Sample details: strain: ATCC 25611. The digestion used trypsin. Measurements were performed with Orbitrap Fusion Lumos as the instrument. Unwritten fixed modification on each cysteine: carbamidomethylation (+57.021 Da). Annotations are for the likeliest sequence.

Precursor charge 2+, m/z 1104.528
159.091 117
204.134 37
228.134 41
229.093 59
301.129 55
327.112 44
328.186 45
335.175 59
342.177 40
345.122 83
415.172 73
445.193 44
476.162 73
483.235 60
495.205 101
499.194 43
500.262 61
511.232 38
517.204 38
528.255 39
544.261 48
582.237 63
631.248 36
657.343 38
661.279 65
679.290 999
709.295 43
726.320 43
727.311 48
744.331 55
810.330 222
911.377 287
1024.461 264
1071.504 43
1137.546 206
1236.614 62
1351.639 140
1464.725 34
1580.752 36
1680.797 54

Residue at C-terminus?
Lysine, symbol K.

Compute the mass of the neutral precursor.
Multiplying (m/z − 1.00728) by 2 gives a neutral mass of 2207.041 Da.

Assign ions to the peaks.
204.134	y2 +GK
335.175	y3 +M
495.205	y4 +C
582.237	y5 +S
679.290	y6 +P
810.330	y7 +M
911.377	y8 +T
1024.461	y9 +I
1137.546	y10 +I
1236.614	y11 +V
1351.639	y12 +D
1464.725	y13 +I
1680.797	y15 +TD
228.134	b2 +IN
342.177	b4 +GG
528.255	b5 +W
744.331	b7 +TD
1071.504	b10 +IDV
661.279	y6-H2O
511.232	b5-NH3
726.320	b7-H2O
727.311	b7-NH3
500.262	a5
229.093	internal-NGG
301.129	internal-GGW
327.112	internal-PSC-H2O
328.186	internal-IDV
345.122	internal-PSC
415.172	internal-NGGW
445.193	internal-TDID
476.162	internal-MPSC
159.091	immonium W

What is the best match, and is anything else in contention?
INGGWTDIDVIITMPSCMGK
Certainty: high, 99%

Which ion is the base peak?
mz=679.290; ion=y6; description=the last 6 residues (PSCMGK), charge 1+

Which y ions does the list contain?
y2, y3, y4, y5, y6, y7, y8, y9, y10, y11, y12, y13 and y15.

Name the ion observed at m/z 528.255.
The peak at m/z 528.255 is b5: the first 5 residues (INGGW), charge 1+.

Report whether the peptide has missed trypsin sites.
Zero.